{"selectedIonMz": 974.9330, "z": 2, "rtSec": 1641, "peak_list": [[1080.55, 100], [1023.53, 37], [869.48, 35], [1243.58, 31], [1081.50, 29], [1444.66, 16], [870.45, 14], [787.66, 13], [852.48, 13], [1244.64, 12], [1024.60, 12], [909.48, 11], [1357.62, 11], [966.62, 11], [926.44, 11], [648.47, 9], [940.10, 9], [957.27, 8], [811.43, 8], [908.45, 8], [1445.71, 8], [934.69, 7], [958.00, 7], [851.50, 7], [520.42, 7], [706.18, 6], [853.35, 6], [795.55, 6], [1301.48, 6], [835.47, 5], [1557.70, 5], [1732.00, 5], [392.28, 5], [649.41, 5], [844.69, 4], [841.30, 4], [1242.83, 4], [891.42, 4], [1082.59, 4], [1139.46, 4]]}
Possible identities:
- DFIESNYGPDYQQSSAK (prob. 99%)
Chemical formula: C85H121N21O32 | Precursor mass error: +1.4 ppm | Share of listed intensity explained: 83% | Bond coverage: 10 of 16 | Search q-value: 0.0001 | Source protein: DNA topoisomerase 1 (topA, A0AAC9QXI7) | Residues: 318-334 | Observed mass: 1947.851 Da | Stretches of unproven order: D1-I3, P9-D10, S14-K17
Ion assignments: y4 (392.28), y5 (520.42), y6 (648.47), y6 M+1 (649.41), y14++ (787.66), y7 (811.43), a7 (841.30), b7-H2O (851.50), b7-NH3 (852.48), b7-NH3 M+1 (853.35), b7 (869.48), b7 M+1 (870.45), b8-H2O or y8-H2O (908.45), y8-NH3 or b8-NH3 (909.48), y8 or b8 (926.44), y9 (1023.53), y9 M+1 (1024.60), y10 (1080.55), y10 M+1 (1081.50), y11 (1243.58), y11 M+1 (1244.64), b11 (1301.48), y12 (1357.62), y13 (1444.66), y13 M+1 (1445.71), b13 (1557.70)

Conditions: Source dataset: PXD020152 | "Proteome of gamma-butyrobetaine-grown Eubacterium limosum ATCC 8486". Derived from Eubacterium limosum. Sample details: strain: ATCC 8486; genome: CP019962.1; material: cells; treatment: gamma-butyrobetaine as growth substrate; dose: 50 mM; medium: defined anaerobic low salt medium. The protease here was trypsin. The data come from Orbitrap Fusion. Fragment masses are of low resolution, good to about 0.5 m/z.